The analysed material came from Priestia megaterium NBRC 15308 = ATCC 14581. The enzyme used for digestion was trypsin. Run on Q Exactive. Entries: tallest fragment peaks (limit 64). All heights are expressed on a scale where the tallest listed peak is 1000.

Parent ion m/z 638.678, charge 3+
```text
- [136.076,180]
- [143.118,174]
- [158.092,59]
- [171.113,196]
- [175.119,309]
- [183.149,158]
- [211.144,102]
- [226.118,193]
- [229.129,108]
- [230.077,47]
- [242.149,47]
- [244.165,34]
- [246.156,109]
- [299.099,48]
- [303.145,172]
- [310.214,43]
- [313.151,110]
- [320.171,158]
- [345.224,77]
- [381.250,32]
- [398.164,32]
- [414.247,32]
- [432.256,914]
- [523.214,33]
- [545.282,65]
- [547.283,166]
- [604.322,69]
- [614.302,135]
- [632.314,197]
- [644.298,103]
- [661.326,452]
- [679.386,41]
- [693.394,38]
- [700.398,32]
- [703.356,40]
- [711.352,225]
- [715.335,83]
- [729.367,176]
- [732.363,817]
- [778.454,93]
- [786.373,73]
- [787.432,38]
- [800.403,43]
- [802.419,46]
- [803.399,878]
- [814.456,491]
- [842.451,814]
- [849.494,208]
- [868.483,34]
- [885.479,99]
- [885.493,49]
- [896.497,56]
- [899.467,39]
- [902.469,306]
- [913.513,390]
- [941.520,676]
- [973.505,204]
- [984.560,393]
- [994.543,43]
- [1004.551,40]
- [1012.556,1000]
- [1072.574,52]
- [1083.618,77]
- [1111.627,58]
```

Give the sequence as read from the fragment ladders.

Since the precursor at m/z 638.678 has charge 3+, its neutral mass is 1913.012 Da.

Start at 19.018 (water plus a proton) and follow the y series from the C-terminus:
y1 175.119: +156.101 = R
y2 246.156: +71.037 = A
y3 345.224: +99.068 = V
y4 432.256: +87.032 = S
y5 547.283: +115.027 = D
y6 661.326: +114.043 = N
y7 732.363: +71.037 = A
y8 803.399: +71.036 = A
y9 902.469: +99.070 = V
y10 973.505: +71.036 = A
y11 1072.574: +99.069 = V
The last y ion falls 841.45 short of MH+, which corresponds to an unread stretch

Here is the b series, read from the N-terminus and starting from a proton (1.007):
b2 320.171: +319.164 = maybe R + Y; order not shown
b4 545.282: +225.111 = maybe P + Q; order not shown
b5 632.314: +87.032 = S
b6 729.367: +97.053 = P
b7 842.451: +113.084 = L/I
b8 941.520: +99.069 = V
b9 1012.556: +71.036 = A
b10 1111.627: +99.071 = V

These singly charged ions give only part of the sequence: [319.164 Da][225.111 Da]SPLVAVAANDSVAR. L = Leu or Ile.

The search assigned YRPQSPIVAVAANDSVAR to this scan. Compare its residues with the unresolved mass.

YR weighs 319.164, for the gap of 319.164.
PQ weighs 225.111, for the gap of 225.111.
The peptide's calculated mass is 1913.012 Da.

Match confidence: high, 99%
Ions assigned: 136.076 (imm Y), 143.118 (VA-CO internal), 158.092 (y1-NH3), 171.113 (VA internal), 175.119 (y1), 183.149 (PI-CO internal), 211.144 (PI internal), 226.118 (PQ internal), 229.129 (y2-NH3), 230.077 (ND internal), 242.149 (AVA internal), 246.156 (y2), 303.145 (b2-NH3), 310.214 (PIV internal), 313.151 (PQS internal), 320.171 (b2), 345.224 (y3), 381.250 (PIVA internal), 414.247 (y4-H2O), 432.256 (y4), 545.282 (b4), 547.283 (y5), 604.322 (a5), 614.302 (b5-H2O), 632.314 (b5), 644.298 (y6-NH3), 661.326 (y6), 711.352 (b6-H2O), 715.335 (y7-NH3), 729.367 (b6), 732.363 (y7), 786.373 (y8-NH3), 803.399 (y8), 814.456 (a7), 842.451 (b7), 902.469 (y9), 941.520 (b8), 973.505 (y10), 984.560 (a9), 994.543 (b9-H2O), 1012.556 (b9), 1072.574 (y11), 1111.627 (b10)